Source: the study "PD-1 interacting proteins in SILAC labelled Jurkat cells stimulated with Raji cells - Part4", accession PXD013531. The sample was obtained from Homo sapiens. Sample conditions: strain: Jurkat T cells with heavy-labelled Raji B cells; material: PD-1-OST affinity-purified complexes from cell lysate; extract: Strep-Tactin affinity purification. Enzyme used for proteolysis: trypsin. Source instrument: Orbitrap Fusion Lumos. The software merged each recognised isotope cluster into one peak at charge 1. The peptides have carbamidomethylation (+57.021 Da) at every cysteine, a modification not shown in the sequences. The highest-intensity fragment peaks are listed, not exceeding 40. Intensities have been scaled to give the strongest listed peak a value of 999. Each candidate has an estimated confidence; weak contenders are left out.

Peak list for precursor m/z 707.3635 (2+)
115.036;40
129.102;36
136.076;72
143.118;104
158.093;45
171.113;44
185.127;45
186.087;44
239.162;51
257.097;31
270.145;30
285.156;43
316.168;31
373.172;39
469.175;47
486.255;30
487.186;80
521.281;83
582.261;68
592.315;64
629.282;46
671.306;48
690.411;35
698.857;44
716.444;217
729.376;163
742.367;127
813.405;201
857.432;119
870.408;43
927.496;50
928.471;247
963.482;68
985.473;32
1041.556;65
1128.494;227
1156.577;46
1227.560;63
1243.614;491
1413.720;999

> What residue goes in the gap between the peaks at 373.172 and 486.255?
The gap equals 113.083 and corresponds to leucine or isoleucine (L/I), which has a residue mass of 113.084.

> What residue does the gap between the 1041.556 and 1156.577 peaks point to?
The gap equals 115.021 and corresponds to aspartate (D), which has a residue mass of 115.027.

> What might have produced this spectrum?
GISDLAQHYLMR[Label:13C(6)15N(4)]
Confidence: 99%

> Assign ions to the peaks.
  1413.720 p
  1243.614 y10
  928.471 y7
  729.376 y5
  857.432 y6
  143.118 a2
  521.281 y8++
  136.076 imm. Y
  1041.556 y8
  592.315 y4
  1156.577 y9
  185.127 y1
  171.113 b2
  373.172 b4
  985.473 b9
  316.168 y2
  486.255 b5

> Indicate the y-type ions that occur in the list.
y1, y2, y4, y5, y6, y7, y8, y9 and y10.

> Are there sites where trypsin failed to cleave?
No missed cleavages.